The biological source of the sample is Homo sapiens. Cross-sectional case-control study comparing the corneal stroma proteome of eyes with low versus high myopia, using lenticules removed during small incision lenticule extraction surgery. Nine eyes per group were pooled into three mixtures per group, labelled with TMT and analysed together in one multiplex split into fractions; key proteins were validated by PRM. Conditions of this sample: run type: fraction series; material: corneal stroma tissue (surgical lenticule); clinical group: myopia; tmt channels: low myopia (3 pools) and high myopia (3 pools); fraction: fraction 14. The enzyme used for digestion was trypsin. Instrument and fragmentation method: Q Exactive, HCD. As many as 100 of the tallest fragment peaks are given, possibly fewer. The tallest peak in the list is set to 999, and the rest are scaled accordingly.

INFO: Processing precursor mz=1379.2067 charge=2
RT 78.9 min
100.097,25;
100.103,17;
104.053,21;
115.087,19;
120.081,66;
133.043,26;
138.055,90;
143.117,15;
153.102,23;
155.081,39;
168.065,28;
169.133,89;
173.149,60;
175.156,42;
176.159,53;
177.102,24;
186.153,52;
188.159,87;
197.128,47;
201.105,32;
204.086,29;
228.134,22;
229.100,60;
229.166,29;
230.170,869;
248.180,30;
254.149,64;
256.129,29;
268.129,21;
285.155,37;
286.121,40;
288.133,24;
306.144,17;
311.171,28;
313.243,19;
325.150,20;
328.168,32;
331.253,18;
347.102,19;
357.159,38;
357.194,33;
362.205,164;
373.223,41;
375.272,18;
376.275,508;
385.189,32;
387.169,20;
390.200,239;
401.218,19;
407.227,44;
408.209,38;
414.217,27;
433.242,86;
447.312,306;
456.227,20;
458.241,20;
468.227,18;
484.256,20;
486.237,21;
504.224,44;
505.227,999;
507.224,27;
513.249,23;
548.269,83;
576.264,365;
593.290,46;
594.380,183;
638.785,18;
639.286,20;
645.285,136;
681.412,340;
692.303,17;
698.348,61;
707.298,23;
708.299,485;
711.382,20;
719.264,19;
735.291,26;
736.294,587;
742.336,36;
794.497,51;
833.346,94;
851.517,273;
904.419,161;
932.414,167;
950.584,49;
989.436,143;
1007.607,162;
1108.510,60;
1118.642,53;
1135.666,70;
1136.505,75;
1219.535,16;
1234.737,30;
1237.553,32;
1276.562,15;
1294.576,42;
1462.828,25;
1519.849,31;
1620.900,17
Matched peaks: 376.275 = y1, 447.312 = y2, 594.380 = y3, 681.412 = y4, 794.497 = y5, 851.517 = y6, 950.584 = y7, 1007.607 = y8, 1135.666 = y9, 1234.737 = y10, 1462.828 = y12, 1519.849 = y13, 1620.900 = y14, 390.200 = b1, 505.227 = b2, 576.264 = b3, 736.294 = b4, 833.346 = b5, 932.414 = b6, 989.436 = b7, 1136.505 = b8, 1237.553 = b9, 1294.576 = b10, 1118.642 = y9-NH3, 1219.535 = b9-H2O, 1276.562 = b10-H2O, 362.205 = a1, 548.269 = a3, 708.299 = a4, 904.419 = a6, 1108.510 = a8, 155.081 = int GP, 169.133 = int PV-CO, 197.128 = int PV, 201.105 = int PM-CO, 228.134 = int VQ, 229.100 = int PM, 254.149 = int PVG, 256.129 = int TGP, 285.155 = int VQG, 286.121 = int GPM, 288.133 = int GFT-H2O, 306.144 = int GFT, 328.168 = int PMV, 347.102 = int DAC[Carbamidomethyl], 357.159 = int C[Carbamidomethyl]PV, 385.189 = int GPMV, 387.169 = int TGPM, 401.218 = int PVGF, 456.227 = int PMVQ, 513.249 = int PMVQG, 104.053 = imm M, 120.081 = imm F, 133.043 = imm C(cam), 230.170 = whole tag
Rank 1: [TMT6plex]-C[Carbamidomethyl]DAC[Carbamidomethyl]PVGFTGPMVQGVGISFAK[TMT6plex] with an M+1 precursor
Confidence: 99%
Modifications: a TMT 6/10/11-plex tag on the N-terminus, carbamidomethylation on C1, carbamidomethylation on C4 and a TMT 6/10/11-plex tag on K22 | Calculated mass: 2755.3901 Da | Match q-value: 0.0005 | Source protein: Thrombospondin-4 (THBS4, P35443) | Location: 350-371 | Organism: Homo sapiens | Stretches of unproven order: P11-M12